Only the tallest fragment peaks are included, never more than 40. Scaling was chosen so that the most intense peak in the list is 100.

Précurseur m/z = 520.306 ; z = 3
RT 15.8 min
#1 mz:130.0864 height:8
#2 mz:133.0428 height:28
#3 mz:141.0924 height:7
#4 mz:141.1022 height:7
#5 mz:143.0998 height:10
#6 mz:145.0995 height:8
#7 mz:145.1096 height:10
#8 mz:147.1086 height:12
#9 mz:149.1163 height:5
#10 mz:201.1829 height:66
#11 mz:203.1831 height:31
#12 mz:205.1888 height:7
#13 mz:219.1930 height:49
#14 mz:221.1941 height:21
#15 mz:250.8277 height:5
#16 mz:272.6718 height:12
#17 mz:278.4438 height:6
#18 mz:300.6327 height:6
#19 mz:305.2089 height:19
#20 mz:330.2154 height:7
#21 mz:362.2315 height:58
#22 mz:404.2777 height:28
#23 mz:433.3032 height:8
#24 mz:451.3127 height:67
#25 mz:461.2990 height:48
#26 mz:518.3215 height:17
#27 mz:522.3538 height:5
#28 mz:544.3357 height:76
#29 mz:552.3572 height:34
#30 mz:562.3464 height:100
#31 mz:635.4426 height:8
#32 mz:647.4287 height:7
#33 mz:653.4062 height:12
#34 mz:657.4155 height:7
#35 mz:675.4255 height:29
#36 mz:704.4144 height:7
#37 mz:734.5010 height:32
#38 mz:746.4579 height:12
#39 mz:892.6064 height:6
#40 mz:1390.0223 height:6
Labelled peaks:
562.3464 b3
544.3357 b3-H2O
451.3127 y1
362.2315 b1
461.2990 b2
552.3572 y2
675.4255 b4
133.0428 Imm-C(cam)
305.2089 intact tag
653.4062 y3
746.4579 b5
433.3032 a2
657.4155 b4-H2O
647.4287 a4
Suggested sequence: (+304.21)-GVTIAC(+57.02)TTK(+304.21)
Posterior probability: 0.99
Modified residues: an iTRAQ 8-plex tag on the N-terminus, carbamidomethylation on C6 and an iTRAQ 8-plex tag on K9
Backbone bonds with an ion: 8 of 8
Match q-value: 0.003
Residues whose order the peaks leave open: none

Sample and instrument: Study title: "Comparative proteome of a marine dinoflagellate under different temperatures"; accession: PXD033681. This one is from Prorocentrum donghaiense. Experimental condition: material: cells; medium: K medium in filtered seawater (30 psu); itraq mix: 19, 22, 25 and 28 °C, two biological replicates each. The digestion used trypsin. Instrument: Q Exactive, HCD.